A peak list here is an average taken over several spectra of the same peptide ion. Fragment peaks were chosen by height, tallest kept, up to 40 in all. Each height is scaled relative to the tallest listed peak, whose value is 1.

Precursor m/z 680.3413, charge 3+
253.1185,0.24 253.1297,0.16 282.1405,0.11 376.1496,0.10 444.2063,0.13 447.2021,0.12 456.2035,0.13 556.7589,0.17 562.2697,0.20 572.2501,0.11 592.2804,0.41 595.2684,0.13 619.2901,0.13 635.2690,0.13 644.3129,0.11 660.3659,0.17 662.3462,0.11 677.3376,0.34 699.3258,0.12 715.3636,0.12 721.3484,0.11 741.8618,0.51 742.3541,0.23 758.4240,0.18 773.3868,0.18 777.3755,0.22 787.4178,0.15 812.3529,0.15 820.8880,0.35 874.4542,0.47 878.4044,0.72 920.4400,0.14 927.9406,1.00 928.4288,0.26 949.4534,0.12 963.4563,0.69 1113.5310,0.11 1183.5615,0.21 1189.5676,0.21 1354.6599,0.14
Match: IAVDSAEGIAYLHHHATPH
Posterior probability: 0.99
Molecular formula: C91H135N27O27; Share of listed intensity explained: 62%; Residues whose order the peaks leave open: G8-I9, L12-H13, H15-T17, P18-H19
Peak identities: 253.1297 -> y2, 447.2021 -> int(HHAT), 556.7589 -> y9++, 562.2697 -> y5, 592.2804 -> y10++, 677.3376 -> y12++, 699.3258 -> y6, 741.8618 -> y13++, 742.3541 -> y13++ 13C, 777.3755 -> y14++, 820.8880 -> y15++, 878.4044 -> y16++, 927.9406 -> y17++, 928.4288 -> y17++ 13C, 949.4534 -> y8, 963.4563 -> y18++, 1183.5615 -> y10

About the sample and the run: The analysed material came from Zea mays. Fragmentation technique: CID.